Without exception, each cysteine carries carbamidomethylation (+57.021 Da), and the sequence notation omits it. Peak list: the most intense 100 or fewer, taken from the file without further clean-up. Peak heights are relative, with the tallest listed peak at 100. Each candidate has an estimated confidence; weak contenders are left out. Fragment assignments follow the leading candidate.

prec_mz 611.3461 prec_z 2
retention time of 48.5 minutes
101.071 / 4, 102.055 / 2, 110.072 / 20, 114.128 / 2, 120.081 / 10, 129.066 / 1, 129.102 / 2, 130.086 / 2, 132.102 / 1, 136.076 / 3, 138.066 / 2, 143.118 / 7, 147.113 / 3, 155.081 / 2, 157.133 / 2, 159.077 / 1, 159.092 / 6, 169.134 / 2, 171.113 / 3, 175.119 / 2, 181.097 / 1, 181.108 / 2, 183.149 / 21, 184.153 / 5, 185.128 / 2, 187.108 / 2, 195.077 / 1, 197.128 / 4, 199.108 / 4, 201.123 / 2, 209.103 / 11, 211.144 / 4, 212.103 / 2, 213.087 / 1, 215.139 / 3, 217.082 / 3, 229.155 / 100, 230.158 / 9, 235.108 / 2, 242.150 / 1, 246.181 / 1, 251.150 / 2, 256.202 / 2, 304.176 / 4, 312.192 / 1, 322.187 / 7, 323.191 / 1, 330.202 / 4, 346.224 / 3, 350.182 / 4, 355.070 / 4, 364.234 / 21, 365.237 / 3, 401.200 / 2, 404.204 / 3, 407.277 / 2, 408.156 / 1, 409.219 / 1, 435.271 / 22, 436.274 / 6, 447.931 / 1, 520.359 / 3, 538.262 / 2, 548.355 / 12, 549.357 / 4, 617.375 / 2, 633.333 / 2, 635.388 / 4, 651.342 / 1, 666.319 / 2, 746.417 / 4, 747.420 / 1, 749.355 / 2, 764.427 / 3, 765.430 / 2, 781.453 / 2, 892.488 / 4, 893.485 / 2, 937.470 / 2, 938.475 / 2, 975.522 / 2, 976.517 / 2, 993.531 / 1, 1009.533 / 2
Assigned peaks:
y1	132.102
y2	229.155
y3	330.202
b3	364.234
b4	435.271
b5	548.355
b6	635.388
b7	764.427
b8	892.488
b9	993.531
y2-H2O	211.144
y3-H2O	312.192
b3-H2O	346.224
b6-H2O	617.375
b7-H2O	746.417
b9-H2O	975.522
a4	407.277
a5	520.359
internal AI-CO	157.133
internal TP-CO	171.113
internal TP-H2O	181.097
internal HA-CO	181.108
internal AI	185.128
internal TP	199.108
internal IS	201.123
internal HA	209.103
internal SE	217.082
internal LH	251.150
internal LHA	322.187
internal AISE	401.200
internal HAIS	409.219
Q immonium	101.071
E immonium	102.055
H immonium	110.072
y2+i	230.158
internal LHA+i	323.191
b3+i	365.237
b4+i	436.274
b5+i	549.357
b7-H2O+i	747.420
b7+i	765.430
b8+i	893.485
b9-H2O+i	976.517
Likeliest peptide: LLHAISEQTPI
Chance of being right: 99%
Mods: none; Formula: C55H92N14O17; Monoisotopic mass: 1220.6765 Da; Intensity explained: 70%; Source protein: Cell division protein FtsZ (ftsZ, O85785); Species: Synechococcus elongatus; Neutral mass: 1220.678 Da; Termini: one end was not made by the enzyme; Order taken from the database: L1-H3

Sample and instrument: The sample material stems from Synechococcus elongatus PCC 7942 = FACHB-805. The study examines how thylakoid membranes and photosynthetic complexes are formed in the cyanobacterium Synechococcus elongatus PCC 7942. Thylakoid biogenesis was modulated by light: cultures were grown 14 days under growth light or high light, then the high-light culture was moved to low light for 5 days. Thylakoid membrane proteomes were compared across these stages by label-free quantification. The sample: strain: PCC 7942; material: isolated thylakoid membranes; genotype: wild type; medium: BG11; treatment: growth light (40 µmol photons m-2 s-1); time: 14 days. The protease used was trypsin. Tandem mass spectra were obtained on Q Exactive.